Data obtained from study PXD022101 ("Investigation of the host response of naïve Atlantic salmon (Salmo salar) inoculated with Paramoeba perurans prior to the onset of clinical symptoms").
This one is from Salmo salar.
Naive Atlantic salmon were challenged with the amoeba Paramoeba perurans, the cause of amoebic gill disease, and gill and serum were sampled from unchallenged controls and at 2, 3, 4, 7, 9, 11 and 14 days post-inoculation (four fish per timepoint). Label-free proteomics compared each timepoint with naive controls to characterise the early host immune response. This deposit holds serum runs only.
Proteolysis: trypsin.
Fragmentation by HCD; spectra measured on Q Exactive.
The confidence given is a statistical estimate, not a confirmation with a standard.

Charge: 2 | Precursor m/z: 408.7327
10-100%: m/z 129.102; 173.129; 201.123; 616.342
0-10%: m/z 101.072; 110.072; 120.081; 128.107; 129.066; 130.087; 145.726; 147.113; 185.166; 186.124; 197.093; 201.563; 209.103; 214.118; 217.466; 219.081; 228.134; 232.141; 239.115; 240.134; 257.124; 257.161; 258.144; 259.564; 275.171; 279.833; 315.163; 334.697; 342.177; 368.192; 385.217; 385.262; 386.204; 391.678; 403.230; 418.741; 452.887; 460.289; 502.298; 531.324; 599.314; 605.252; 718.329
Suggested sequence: SLNVQQK
Chance of being right: 0.99
Mods: none
Monoisotopic mass: 815.4501 Da
Error: +0.9 ppm
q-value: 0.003
From protein: Complement C4 (LOC106573398, A0ABM3EVL7)
Residues whose order the peaks leave open: S1-L2
Peak annotations: a(2) = 173.13 | y(5) = 616.34 | b(2) = 201.12 | y(1)-H2O = 129.10 | y(3)-NH3 = 386.20 | y(2)-NH3 = 258.14 | y(3)-H2O = 385.22 | y(1) = 147.11 | immonium Q = 101.07 | NV-CO internal = 186.12 | y(2) = 275.17 | y(1)-NH3 = 130.09 | y(5)-NH3 = 599.31 | y(2)-H2O = 257.16 | y(4) = 502.30 | NVQ internal = 342.18 | QQ internal = 257.12 | y(3) = 403.23 | NV internal = 214.12 | LN internal = 228.13 | b(3) = 315.16